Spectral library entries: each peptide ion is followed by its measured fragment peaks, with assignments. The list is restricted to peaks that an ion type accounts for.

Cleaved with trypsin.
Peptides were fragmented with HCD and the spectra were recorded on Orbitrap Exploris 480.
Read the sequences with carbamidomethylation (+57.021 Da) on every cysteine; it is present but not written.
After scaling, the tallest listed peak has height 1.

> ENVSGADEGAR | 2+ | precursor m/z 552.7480
> 129.066 <0.021> int. GA
> 145.060 <0.023> int. SG
> 158.092 <0.019> y1-NH3
> 159.113 <0.020> int. VS-CO
> 169.097 <0.029> int. VS-H2O
> 175.118 <0.074> y1
> 186.123 <0.046> int. NV-CO
> 187.108 <0.036> int. VS
> 214.118 <0.013> int. NV
> 216.098 <0.062> a2
> 226.082 <0.275> b2-H2O
> 227.066 <0.037> b2-NH3
> 244.093 <0.439> b2
> 286.150 <0.017> y3-NH3
> 303.177 <0.104> y3
> 315.166 <0.019> a3
> 325.150 <0.065> b3-H2O
> 326.133 <0.019> b3-NH3
> 331.124 <0.017> int. SGAD
> 343.161 <0.050> b3
> 412.181 <0.036> b4-H2O
> 414.208 <0.015> y4-H2O
> 432.219 <0.247> y4
> 530.219 <0.016> y5-NH3
> 547.246 <0.139> y5
> 618.283 <0.119> y6
> 658.276 <0.013> y7-NH3
> 675.305 <0.579> y7
> 744.326 <0.050> y8-H2O
> 762.336 <1.000> y8
> 861.404 <0.243> y9
> 975.444 <0.013> y10
How sure: secure, 99%